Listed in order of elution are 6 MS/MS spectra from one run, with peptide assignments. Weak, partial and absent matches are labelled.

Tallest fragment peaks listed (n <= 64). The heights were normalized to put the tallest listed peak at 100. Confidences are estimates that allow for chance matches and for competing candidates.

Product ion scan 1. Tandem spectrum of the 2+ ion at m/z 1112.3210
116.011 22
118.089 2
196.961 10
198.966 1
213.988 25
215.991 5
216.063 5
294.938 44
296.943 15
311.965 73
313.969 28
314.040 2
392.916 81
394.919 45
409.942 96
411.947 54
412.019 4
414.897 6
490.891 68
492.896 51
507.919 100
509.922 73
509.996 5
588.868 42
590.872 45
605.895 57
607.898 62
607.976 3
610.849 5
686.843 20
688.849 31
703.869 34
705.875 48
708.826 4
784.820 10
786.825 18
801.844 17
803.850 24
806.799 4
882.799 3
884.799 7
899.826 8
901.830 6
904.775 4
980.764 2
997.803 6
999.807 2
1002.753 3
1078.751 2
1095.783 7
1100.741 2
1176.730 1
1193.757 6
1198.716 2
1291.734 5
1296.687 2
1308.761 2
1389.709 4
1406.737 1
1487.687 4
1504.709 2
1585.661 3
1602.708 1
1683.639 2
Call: no confident match
Neutral mass: 2222.627 Da

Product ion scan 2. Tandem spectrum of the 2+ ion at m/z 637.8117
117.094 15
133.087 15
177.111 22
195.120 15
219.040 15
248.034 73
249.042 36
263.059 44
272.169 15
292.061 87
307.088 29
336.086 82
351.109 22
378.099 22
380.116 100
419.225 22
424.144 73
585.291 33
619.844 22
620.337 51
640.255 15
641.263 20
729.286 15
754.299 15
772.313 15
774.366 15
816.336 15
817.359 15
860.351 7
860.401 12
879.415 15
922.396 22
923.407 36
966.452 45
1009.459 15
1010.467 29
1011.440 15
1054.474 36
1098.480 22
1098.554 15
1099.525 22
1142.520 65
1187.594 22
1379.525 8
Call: unidentified
Neutral mass: 1273.609 Da

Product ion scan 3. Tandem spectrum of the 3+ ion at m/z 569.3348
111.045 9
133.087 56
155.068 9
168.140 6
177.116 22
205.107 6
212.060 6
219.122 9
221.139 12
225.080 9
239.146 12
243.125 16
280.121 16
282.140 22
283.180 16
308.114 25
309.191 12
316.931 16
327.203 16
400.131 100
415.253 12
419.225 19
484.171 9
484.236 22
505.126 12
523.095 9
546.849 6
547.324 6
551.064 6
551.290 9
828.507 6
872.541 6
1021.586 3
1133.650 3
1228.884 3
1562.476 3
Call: unidentified
Neutral mass: 1704.983 Da

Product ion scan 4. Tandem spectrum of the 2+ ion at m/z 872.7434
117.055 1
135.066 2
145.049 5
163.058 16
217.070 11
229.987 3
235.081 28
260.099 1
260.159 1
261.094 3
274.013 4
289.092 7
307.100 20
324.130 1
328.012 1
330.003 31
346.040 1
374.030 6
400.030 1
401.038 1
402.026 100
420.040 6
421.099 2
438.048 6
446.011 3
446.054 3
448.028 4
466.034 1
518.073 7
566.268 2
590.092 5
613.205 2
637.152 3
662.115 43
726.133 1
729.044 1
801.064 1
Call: unassigned
Neutral mass: 1743.472 Da

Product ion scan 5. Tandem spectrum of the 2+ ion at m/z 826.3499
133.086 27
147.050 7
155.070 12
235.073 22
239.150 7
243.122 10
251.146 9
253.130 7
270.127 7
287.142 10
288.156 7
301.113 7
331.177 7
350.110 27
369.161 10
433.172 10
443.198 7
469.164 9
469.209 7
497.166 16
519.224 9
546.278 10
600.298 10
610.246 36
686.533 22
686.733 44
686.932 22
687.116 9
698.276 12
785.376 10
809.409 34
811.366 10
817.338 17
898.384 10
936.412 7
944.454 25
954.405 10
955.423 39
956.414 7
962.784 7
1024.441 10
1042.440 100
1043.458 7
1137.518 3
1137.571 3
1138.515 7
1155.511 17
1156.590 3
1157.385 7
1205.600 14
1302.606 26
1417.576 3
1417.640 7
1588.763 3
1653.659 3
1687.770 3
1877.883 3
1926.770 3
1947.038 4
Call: M(+15.99)SDFLSGSLSAES(+79.97)PK (95%)
Intensity explained: 51%
Neutral mass: 1650.685 Da
Assigned peaks:
698.276 y6
811.366 y7 +L
898.384 y8 +S
955.423 y9 +G
1042.440 y10 +S
1155.511 y11 +L
1302.606 y12 +F
1417.640 y13 +D
235.073 b2 +M(+15.99)S
497.166 b4 +DF
610.246 b5 +L
954.405 b9
600.298 y6-H3PO4
469.209 y9-H2O²⁺
944.454 y10-H3PO4
1024.441 y10-H2O
1137.518 y11-H2O
1138.515 y11-NH3
433.172 b4-CH4SO
936.412 b9-H2O
817.338 p-H2O²⁺
288.156 SLS internal

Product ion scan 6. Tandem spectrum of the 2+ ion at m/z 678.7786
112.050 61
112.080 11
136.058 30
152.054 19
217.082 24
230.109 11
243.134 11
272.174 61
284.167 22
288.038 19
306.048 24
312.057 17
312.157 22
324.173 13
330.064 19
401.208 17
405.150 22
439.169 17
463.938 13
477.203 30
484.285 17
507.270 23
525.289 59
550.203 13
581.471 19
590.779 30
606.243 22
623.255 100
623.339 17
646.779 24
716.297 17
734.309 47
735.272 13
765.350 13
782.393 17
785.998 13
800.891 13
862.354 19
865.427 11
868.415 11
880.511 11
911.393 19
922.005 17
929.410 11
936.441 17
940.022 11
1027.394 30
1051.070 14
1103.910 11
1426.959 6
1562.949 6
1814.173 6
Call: DTIM(+15.99)EQPSS(+79.97)PR (95%)
Intensity explained: 39%
Neutral mass: 1355.543 Da
Assigned peaks:
272.174 y2 +PR
439.169 y3 +S(+79.97)
623.255 y5 +PS
1027.394 y8 +M(+15.99)EQ
217.082 b2 +DT
477.203 b4 +IM(+15.99)
606.243 b5 +E
734.309 b6 +Q
782.393 y7-H3PO4
862.354 y7-H2O
929.410 y8-H3PO4
312.157 b3-H2O
716.297 b6-H2O
646.779 p-CH4SO²⁺

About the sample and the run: Material from Arabidopsis thaliana was analysed. Digestion: trypsin. Data were collected on TripleTOF 5600.